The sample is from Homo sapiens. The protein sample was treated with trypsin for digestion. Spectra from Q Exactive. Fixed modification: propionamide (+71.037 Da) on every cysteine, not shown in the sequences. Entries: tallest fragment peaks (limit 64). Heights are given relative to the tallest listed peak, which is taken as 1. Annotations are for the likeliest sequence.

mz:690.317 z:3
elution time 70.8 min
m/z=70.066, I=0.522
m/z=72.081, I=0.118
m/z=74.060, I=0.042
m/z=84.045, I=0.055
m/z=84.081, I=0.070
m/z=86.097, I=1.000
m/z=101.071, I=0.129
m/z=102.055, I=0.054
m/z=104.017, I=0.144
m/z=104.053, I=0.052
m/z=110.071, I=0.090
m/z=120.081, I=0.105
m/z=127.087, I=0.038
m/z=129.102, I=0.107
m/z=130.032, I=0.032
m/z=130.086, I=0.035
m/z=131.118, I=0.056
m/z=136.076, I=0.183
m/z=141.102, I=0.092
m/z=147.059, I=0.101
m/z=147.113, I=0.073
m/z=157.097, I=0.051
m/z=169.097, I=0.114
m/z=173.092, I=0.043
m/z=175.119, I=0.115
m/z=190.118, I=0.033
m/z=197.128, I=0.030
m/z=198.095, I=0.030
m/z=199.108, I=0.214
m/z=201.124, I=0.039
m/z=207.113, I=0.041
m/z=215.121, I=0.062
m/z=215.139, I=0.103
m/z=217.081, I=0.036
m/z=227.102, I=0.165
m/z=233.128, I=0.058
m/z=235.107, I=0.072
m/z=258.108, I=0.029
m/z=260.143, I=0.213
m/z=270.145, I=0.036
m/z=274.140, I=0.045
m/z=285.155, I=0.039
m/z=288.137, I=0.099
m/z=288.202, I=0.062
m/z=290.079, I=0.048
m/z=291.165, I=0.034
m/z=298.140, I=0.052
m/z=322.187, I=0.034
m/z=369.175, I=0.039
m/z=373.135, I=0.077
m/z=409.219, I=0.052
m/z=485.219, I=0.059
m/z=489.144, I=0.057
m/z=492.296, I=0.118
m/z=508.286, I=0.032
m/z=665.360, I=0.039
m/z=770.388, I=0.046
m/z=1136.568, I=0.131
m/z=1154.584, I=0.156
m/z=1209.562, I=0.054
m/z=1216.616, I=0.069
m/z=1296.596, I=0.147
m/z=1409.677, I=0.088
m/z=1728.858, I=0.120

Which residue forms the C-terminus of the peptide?
It is arginine (R).

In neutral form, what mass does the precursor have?
The value is 2067.929 Da, the product of (m/z − 1.00728) and 3.

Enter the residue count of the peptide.
It has 17 residues.

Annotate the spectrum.
mz,ion
175.119,y1 +R
288.202,y2 +L
492.296,y4 +FG
770.388,y6 +YD
1209.562,y10
1296.596,y11 +S
1409.677,y12 +L
288.137,b2 +LC
260.143,a2
373.135,internal DEQ
84.045,imm E-H2O
86.097,imm L/I
101.071,imm Q
102.055,imm E
110.071,imm H
120.081,imm F
136.076,imm Y

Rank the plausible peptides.
LCDEQLSSQSHYDFGLR
Assignment confidence: 99%

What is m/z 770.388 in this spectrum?
The ion y6 gives the peak at m/z 770.388; it corresponds to the last 6 residues (YDFGLR), charge 1+.